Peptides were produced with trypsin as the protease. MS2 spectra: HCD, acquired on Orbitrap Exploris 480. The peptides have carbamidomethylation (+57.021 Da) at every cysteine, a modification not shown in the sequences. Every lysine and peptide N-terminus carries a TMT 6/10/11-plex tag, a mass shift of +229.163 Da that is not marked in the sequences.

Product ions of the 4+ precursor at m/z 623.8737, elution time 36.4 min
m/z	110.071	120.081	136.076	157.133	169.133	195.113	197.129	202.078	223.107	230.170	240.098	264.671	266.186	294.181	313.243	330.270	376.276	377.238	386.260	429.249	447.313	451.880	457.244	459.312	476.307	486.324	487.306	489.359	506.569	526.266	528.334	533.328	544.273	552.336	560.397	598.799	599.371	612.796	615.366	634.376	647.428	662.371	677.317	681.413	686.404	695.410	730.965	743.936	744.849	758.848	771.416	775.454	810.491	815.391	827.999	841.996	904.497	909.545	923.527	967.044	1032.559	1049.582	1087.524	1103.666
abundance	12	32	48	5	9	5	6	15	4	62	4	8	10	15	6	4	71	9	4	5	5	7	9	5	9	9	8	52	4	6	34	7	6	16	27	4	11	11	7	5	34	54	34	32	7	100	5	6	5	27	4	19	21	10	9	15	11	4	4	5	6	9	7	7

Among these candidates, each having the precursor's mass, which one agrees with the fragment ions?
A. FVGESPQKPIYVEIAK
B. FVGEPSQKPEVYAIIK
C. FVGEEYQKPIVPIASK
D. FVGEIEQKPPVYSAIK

The answer is D. The matched b and y ions number 8 for A, 6 for B, 7 for C and 20 for D.

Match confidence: very high, 99%
Peak identities: y1 = 376.276, y2 = 489.359, y3 = 560.397, y4 = 647.428, y5 = 810.491, y8 = 1103.666, y8 2+ = 552.336, y9 2+ = 730.965, b1 = 377.238, b2 = 476.307, b3 = 533.328, b4 = 662.371, b5 = 775.454, b6 = 904.497, b7 = 1032.559, b8 2+ = 695.410, b9 2+ = 743.936, b11 2+ = 841.996, b12 2+ = 923.527, b13 2+ = 967.044, b8-H2O 2+ = 686.404, a4 = 634.376, internal PV-CO = 169.133, internal PP = 195.113, internal PV = 197.129, internal PPV = 294.181, internal PPVY = 457.244, internal QK = 486.324, internal PPVYS = 544.273, internal EQK = 615.366, imm F = 120.081, imm Y = 136.076, whole tag = 230.170